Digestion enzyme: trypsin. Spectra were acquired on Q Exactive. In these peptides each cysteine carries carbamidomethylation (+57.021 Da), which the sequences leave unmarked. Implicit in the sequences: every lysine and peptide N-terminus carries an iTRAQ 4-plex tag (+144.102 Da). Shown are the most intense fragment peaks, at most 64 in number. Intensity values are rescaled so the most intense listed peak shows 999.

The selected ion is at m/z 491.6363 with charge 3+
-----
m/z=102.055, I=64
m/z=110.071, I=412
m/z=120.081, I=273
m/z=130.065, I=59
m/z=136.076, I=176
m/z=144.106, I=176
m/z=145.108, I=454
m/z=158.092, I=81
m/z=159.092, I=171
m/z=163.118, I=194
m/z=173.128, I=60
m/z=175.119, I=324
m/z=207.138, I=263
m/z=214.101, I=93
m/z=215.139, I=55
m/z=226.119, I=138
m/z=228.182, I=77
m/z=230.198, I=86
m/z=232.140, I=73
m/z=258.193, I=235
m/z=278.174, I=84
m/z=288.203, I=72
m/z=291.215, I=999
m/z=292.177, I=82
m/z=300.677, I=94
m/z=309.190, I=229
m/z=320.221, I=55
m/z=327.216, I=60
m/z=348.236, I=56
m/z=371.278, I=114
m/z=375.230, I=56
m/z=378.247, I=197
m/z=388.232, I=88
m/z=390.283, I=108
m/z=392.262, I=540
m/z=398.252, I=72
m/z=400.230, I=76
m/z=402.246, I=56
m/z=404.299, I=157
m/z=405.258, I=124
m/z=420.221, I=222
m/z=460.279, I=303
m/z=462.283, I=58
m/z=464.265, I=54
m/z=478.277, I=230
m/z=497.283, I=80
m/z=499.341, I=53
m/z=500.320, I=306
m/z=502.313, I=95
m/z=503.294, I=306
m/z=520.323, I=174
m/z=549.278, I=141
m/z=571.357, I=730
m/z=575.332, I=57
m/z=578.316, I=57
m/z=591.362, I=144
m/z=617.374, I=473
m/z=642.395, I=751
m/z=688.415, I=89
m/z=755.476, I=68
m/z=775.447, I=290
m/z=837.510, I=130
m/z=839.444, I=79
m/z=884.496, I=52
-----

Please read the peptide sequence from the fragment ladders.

Converting the precursor at m/z 491.6363 (3+) to neutral mass gives 1471.887 Da.

Beginning at water plus a proton (19.018), read the y ions from the C-terminus:
y1 291.215: +272.197 = K(+144.10)
y2 392.262: +101.047 = T
y3 520.323: +128.061 = Q
y4 617.374: +97.051 = P
Delta (MH+ - last y): 855.52 = a gap, left open

b ladder as read from the N-terminus, with a proton (1.007) as the base:
b1 258.193: +257.186 = L/I with the terminal +144.10
b2 371.278: +113.085 = L/I
b3 500.320: +129.042 = E
b4 571.357: +71.037 = A
b5 642.395: +71.038 = A
b6 755.476: +113.081 = L/I

Across the two ladders, b 755.476 to the complement of y 617.374: 101.05 = T

The peptide in the match is LLEAAITPQTK, at 1471.885 Da by calculation. Telling L from I takes more than these masses.

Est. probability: 0.99
Assignments:
102.055	immonium E
145.108	tag ion
215.139	int IT
226.119	int PQ
230.198	a1
258.193	b1
291.215	y1
300.677	y4-NH3²⁺
309.190	y4²⁺
371.278	b2
392.262	y2
500.320	b3
502.313	y3-H2O
503.294	y3-NH3
520.323	y3
571.357	b4
617.374	y4
642.395	b5
755.476	b6